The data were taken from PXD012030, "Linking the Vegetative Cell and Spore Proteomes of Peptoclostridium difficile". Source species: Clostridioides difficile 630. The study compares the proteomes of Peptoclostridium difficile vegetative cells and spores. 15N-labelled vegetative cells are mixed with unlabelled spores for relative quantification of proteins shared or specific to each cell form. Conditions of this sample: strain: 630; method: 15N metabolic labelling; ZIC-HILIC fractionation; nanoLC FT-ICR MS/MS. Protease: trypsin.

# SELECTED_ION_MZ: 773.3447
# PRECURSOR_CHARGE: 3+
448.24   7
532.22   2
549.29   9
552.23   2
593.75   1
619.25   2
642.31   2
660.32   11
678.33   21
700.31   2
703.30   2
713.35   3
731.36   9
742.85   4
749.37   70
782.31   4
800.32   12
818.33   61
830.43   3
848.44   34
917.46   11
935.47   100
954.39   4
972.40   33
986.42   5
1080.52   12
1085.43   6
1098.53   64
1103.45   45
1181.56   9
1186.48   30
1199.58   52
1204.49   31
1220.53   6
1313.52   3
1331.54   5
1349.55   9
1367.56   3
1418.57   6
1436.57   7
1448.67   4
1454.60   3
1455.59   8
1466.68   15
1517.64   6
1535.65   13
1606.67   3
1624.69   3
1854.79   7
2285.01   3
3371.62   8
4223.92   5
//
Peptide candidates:
  HEFTTSDPGM(ox)TYSVAETSVDK (99%)
PTMs: oxidation on M10 | Calculated mass: 2317.0056 Da | Precursor mass error: +2.9 ppm | Cleavages seen: 11 of 20 | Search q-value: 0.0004 | Source protein: Cytosol non-specific dipeptidase (pepD, Q189Q4) | Position in protein: 288-308 | Precursor neutral mass: 2317.012 Da
Peak identities: {"448.24": "y4", "549.29": "y5", "660.32": "y6-H2O", "678.33": "y6", "703.30": "b6", "731.36": "y7-H2O", "749.37": "y7", "800.32": "b7-H2O", "818.33": "b7", "830.43": "y8-H2O", "848.44": "y8", "917.46": "y9-H2O", "935.47": "y9", "954.39": "b9-H2O", "972.40": "b9", "1080.52": "y10-H2O", "1098.53": "y10", "1181.56": "y11-H2O", "1199.58": "y11"}